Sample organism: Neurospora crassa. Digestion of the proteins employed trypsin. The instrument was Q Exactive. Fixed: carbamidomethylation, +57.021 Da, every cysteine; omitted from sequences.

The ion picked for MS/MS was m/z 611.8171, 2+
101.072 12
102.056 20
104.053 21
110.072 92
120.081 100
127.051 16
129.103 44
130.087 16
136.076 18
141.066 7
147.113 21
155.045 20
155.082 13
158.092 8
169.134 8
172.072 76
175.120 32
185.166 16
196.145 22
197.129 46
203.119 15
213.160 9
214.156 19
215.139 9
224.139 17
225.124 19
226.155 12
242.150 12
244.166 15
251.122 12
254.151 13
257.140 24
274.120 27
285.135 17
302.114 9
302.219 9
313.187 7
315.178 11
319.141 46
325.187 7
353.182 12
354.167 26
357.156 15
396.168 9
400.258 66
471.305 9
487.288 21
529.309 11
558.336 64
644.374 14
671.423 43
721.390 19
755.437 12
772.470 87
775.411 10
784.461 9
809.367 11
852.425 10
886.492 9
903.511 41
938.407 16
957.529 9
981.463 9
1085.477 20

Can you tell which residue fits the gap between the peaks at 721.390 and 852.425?
Peak-to-peak difference 131.035; matches methionine (M), residue mass 131.040.

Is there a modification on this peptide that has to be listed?
The answer is no.

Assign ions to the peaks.
y4 at 400.26, y1-H2O at 129.10, b3-NH3 at 354.17, y5 at 487.29, y1 at 147.11, imm M at 104.05, imm E at 102.06, a2 at 214.16, b2-NH3 at 225.12, y7 at 721.39, imm Y at 136.08, b2-H2O at 224.14, y1-NH3 at 130.09, internal PGV at 254.15, a1 at 101.07, b3-H2O at 353.18, b2 at 242.15, y8 at 852.43, y9 at 981.46

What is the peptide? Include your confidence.
1. QLEMYASPGVK, probability 90%

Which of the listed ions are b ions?
b2.

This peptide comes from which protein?
Complex 1 LYR protein domain-containing protein (NCU07507, V5IPV8), residues 65 to 75.

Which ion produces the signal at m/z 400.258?
The peak at m/z 400.258 is assigned to y4, which represents the last 4 residues (PGVK), charge 1+.

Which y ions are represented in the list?
y1, y4, y5, y7, y8 and y9.